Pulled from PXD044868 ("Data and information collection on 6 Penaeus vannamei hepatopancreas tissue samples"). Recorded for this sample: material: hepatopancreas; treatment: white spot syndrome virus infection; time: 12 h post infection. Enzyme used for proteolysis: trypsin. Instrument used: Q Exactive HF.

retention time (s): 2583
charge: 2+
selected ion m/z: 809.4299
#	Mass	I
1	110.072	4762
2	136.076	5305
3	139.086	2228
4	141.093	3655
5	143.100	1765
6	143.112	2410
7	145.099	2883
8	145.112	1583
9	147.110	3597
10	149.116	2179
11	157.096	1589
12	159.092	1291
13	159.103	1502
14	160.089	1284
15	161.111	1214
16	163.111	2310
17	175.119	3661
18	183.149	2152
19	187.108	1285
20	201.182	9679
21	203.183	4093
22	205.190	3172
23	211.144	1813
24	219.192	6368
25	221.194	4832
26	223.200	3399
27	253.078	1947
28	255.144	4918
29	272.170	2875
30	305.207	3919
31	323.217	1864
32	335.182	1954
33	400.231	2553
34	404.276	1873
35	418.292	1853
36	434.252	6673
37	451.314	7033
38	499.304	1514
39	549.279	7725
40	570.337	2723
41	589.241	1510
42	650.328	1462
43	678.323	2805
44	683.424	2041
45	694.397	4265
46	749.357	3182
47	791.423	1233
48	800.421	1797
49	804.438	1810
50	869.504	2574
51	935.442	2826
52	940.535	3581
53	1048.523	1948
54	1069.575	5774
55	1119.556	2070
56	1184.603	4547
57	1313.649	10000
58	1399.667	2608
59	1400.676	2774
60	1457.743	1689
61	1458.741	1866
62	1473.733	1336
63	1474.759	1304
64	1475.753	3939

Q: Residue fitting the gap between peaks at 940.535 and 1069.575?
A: The spacing of 129.040 matches glutamate (E), whose residue mass is 129.043.

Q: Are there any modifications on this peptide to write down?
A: Yes, it carries an iTRAQ 8-plex tag on the N-terminus and deamidation on N2.

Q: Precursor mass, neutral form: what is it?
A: 1616.845 Da = 2 × (m/z − 1.00728).

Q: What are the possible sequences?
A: (+304.21)-EN(+0.98)EAWLAVGAPR, probability 99%

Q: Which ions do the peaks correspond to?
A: 159.092 (imm. W); 175.119 (y1); 255.144 (y2-NH3); 272.170 (y2); 400.231 (y4); 434.252 (b1); 499.304 (y5); 549.279 (b2); 570.337 (y6); 650.328 (a3); 678.323 (b3); 683.424 (y7); 749.357 (b4); 800.421 (parent-H2O^2); 869.504 (y8); 935.442 (b5); 940.535 (y9); 1048.523 (b6); 1069.575 (y10); 1119.556 (b7); 1184.603 (y11)

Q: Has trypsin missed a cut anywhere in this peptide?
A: The peptide contains none.